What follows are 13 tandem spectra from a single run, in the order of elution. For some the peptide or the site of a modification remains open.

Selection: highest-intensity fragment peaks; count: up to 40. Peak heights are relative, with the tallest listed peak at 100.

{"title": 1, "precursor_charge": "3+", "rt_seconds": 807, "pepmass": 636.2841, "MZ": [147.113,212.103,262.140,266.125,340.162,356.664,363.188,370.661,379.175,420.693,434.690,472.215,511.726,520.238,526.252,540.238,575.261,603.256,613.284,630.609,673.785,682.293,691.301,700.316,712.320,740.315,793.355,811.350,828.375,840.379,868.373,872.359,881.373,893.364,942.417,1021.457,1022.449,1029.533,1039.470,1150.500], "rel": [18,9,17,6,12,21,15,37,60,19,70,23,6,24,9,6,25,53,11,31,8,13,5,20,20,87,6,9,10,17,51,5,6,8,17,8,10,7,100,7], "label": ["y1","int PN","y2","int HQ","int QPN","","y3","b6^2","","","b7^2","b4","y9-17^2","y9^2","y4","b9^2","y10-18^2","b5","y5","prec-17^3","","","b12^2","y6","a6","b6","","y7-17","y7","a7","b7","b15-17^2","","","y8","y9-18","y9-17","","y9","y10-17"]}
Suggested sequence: RGEEMHQPNQSSYTDK
Estimated confidence: 99%
Order taken from the database: R1-E4

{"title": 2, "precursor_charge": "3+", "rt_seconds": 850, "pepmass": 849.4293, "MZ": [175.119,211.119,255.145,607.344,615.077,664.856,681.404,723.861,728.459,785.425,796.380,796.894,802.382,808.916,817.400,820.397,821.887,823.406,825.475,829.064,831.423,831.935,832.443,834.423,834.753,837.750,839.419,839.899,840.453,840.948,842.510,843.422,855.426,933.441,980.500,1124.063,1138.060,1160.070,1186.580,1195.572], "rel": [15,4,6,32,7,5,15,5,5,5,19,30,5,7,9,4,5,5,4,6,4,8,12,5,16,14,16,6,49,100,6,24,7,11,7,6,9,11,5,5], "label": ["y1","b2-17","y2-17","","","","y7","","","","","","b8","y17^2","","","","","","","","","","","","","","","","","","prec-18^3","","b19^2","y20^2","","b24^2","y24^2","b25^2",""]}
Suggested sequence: ARGSSQSQQSTSTGSSTARPGLAAPR
Estimated confidence: 90%
Order taken from the database: A1-R2, G3-Q6, S7-Q8, S10-R19, P20-A24

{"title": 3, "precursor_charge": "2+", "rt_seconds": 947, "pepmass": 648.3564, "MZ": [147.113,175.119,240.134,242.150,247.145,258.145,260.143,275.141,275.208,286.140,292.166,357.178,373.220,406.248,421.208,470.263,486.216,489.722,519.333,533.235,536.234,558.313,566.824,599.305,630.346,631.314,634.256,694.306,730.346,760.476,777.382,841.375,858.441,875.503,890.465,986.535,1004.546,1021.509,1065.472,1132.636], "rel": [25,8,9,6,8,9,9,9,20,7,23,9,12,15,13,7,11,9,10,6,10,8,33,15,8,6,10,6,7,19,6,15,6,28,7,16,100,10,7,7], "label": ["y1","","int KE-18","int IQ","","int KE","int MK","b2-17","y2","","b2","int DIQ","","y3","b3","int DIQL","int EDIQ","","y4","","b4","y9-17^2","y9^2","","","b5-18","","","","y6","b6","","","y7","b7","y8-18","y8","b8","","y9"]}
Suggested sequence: YKEDIQLMKK
Estimated confidence: 99%
Order taken from the database: I5-Q6

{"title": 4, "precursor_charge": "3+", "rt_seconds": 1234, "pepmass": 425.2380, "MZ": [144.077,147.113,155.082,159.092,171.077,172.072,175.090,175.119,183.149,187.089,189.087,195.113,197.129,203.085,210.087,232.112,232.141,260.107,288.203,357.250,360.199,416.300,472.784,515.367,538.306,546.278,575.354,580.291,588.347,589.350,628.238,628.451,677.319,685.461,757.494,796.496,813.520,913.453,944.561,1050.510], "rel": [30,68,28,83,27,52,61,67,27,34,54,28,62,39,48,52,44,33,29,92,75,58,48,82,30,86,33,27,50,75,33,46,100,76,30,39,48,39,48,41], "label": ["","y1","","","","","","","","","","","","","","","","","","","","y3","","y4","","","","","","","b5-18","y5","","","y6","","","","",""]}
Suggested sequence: QLDC[Carbamidomethyl]ELVIRK
Estimated confidence: 50%
Not ruled out: QLDC[Carbamidomethyl]EIVIRK (50%)
Mass alone cannot separate the I and L versions.
Likely interfering peptide: GAAMMQSLKPIK (3+), giving 357.250 -> y3 | 685.461 -> y6 | 813.520 -> y7 | 944.561 -> y8

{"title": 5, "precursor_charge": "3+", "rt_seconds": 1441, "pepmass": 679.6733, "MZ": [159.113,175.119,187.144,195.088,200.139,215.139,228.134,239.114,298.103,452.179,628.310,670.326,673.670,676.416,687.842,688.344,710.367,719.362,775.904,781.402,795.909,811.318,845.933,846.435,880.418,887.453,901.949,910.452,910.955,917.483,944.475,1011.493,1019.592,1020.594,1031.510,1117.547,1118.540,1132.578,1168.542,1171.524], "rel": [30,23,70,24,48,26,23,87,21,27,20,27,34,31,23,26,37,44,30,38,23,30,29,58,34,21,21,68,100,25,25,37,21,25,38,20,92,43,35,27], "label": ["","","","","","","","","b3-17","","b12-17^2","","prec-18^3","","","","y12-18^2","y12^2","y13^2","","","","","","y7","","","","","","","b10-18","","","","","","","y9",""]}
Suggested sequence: QGEATLGVIC[Carbamidomethyl]KDEFGERK
Estimated confidence: 60%

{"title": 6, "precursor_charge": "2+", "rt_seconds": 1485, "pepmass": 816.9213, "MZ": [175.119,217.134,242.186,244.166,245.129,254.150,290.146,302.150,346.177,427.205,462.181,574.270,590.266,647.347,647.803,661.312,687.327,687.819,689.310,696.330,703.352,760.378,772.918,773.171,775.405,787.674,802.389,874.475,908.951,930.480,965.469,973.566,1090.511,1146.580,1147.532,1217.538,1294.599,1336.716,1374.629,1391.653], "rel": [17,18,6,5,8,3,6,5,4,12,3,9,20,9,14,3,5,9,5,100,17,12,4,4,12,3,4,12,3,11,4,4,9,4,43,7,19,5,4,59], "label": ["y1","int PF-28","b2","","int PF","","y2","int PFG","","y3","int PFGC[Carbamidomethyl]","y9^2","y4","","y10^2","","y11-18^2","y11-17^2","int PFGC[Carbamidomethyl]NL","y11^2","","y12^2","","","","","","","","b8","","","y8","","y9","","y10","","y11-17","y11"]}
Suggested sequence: LKPFGC[Carbamidomethyl]NLLYHDR
Estimated confidence: 99%
Order taken from the database: C6-L8

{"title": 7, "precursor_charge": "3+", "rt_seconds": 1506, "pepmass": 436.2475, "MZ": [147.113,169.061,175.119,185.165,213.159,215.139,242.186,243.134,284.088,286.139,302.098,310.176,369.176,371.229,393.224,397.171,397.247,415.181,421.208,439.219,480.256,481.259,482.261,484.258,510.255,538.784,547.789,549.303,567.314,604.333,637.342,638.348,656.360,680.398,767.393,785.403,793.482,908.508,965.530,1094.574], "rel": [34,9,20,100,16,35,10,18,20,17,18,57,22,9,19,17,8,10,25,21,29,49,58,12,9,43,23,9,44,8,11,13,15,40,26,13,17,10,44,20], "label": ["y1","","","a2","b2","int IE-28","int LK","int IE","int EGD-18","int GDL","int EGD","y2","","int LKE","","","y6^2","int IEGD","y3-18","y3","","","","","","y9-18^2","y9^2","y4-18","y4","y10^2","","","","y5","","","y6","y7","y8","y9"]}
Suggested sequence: VIEGDLLKEYK
Estimated confidence: 99%
Order taken from the database: none

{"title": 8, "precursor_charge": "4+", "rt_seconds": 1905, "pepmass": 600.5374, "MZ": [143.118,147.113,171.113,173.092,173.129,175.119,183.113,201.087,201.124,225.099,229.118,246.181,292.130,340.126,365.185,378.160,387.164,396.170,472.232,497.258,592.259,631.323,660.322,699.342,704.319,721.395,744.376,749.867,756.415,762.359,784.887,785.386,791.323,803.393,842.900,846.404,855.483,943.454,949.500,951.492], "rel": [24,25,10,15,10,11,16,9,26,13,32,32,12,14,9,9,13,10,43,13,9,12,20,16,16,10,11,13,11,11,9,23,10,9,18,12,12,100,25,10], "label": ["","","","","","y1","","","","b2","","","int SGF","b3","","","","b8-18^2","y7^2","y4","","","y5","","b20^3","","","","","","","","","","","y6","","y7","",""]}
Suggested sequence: SHDPPSTSAATSGFIPWYHANR
Estimated confidence: 90%
Order taken from the database: S1-H2, P4-I15, H19-A20

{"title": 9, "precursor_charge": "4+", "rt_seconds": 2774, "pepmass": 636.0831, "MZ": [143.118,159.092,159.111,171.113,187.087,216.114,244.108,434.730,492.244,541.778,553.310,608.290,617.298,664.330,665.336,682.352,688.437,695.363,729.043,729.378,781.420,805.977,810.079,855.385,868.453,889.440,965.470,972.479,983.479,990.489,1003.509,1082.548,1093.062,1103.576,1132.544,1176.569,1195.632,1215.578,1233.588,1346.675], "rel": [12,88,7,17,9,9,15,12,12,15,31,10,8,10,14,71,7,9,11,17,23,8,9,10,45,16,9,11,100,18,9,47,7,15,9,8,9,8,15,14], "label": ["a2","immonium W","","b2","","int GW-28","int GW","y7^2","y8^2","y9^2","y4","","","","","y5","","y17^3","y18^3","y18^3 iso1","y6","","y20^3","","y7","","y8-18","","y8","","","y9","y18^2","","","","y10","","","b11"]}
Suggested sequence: LGWTYRPLEETLVDSVESYRK
Estimated confidence: 99%
Order taken from the database: Y5-T11, S18-K21

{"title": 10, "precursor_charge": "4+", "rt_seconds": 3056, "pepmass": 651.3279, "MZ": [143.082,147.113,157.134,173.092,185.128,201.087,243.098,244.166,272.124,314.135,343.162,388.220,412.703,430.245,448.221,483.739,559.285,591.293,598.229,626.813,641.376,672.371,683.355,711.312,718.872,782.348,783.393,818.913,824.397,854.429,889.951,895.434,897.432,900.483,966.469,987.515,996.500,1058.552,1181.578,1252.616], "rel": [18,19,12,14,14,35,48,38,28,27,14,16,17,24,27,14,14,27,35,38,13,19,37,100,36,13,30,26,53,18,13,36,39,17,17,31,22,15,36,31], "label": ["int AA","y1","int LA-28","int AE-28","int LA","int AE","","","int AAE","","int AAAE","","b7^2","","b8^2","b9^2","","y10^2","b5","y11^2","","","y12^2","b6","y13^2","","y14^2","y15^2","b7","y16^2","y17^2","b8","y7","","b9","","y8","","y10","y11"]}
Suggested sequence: VHDDMLLAAAEALAGQVSKENYEK
Estimated confidence: 99%
Order taken from the database: V1-M5, G15-Q16, S18-E23

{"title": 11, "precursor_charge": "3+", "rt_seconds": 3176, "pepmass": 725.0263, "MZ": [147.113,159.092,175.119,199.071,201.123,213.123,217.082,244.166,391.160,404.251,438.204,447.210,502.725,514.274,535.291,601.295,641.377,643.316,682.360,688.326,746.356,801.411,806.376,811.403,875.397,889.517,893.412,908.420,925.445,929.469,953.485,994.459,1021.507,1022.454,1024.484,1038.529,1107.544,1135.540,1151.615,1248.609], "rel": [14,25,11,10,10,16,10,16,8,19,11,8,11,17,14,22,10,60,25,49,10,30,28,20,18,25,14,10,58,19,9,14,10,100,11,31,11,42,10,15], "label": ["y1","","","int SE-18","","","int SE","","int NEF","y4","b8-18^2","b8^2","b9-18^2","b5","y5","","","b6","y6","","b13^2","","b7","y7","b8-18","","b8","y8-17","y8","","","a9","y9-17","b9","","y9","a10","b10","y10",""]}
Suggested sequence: RATGQEYSELLNEFMSAVK
Estimated confidence: 99%
Order taken from the database: R1-Q5, S16-V18

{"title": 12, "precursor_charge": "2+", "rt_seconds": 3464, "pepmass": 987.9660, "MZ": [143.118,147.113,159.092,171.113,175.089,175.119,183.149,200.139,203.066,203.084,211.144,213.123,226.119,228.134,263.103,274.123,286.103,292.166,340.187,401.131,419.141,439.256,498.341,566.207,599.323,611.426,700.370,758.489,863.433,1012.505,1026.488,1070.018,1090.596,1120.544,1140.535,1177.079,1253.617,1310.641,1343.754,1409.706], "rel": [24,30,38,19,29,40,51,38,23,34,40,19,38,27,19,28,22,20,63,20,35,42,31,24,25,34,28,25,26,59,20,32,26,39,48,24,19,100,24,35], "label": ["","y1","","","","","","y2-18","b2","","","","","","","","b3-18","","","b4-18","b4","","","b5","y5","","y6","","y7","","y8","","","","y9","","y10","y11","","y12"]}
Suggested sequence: DSTDFVGINYYTSFFAK
Estimated confidence: 99%
Order taken from the database: D1-S2, T3-D4, S13-A16

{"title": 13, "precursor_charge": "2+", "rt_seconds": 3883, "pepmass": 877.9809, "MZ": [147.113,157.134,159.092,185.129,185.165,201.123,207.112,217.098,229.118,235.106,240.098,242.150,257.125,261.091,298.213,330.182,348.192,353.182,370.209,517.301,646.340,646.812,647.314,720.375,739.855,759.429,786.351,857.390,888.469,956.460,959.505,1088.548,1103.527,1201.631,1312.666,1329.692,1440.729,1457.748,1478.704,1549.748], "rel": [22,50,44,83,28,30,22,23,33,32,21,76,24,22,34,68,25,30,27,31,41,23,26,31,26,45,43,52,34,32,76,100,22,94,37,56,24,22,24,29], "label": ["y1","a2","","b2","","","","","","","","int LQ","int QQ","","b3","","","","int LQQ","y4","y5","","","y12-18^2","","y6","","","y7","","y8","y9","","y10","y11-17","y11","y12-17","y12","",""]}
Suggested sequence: ALLQQLEAELEQLEK
Estimated confidence: 99%
Order taken from the database: A1-L2, Q12-E14

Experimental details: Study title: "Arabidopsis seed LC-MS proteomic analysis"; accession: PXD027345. Source organism: Arabidopsis thaliana. The proteins were cleaved with trypsin. The peptide ions were fragmented by HCD; the mass spectrometer was Q Exactive HF.